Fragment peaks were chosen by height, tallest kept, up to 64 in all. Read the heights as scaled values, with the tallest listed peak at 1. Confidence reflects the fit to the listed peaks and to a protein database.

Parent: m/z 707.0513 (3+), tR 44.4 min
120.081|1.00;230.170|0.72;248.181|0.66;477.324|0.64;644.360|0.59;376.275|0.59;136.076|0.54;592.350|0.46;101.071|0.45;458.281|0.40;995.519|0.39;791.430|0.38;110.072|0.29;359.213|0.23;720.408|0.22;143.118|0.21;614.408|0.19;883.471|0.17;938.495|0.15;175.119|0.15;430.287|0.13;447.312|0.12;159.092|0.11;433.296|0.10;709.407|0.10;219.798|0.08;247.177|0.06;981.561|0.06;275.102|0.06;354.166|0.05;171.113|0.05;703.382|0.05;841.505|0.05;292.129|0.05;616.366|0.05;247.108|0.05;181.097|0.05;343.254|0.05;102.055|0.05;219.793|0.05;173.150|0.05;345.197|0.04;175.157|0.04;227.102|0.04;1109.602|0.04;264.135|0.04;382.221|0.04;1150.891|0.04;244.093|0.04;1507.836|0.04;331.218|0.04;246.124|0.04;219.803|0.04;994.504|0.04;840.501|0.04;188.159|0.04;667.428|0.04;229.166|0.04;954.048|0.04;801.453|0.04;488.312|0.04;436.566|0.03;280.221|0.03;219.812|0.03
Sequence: (+229.16)-EVWFFGLQYQDTK(+229.16) (near certain, 99%)
PTMs: a TMT 6/10/11-plex tag on the N-terminus and a TMT 6/10/11-plex tag on K13; Calculated monoisotopic mass: 2118.1192 Da; Precursor error: +6.1 ppm; Intensity explained: 73%; Backbone bonds with an ion: 11 of 12; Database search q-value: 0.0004; Protein's organism: Homo sapiens; Precursor neutral mass: 2118.132 Da
Ions assigned:
ion	m/z
immonium Q	101.07
immonium E	102.06
immonium F	120.08
immonium Y	136.08
internal-GL-28	143.12
immonium W	159.09
internal-GL	171.11
intact tag	230.17
internal-QD	244.09
internal-QY-28	264.14
internal-QY	292.13
a1	331.22
b1	359.21
y1	376.28
a2	430.29
b2	458.28
y2	477.32
y3	592.35
a3	616.37
b3	644.36
y4-17	703.38
y4	720.41
b4	791.43
y5	883.47
b5	938.50
y6-17	994.50
b6	995.52

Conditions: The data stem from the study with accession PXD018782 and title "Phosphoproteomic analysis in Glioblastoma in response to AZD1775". The sample analysed here came from Homo sapiens. The sample was digested using trypsin. Which fragmentation method? HCD.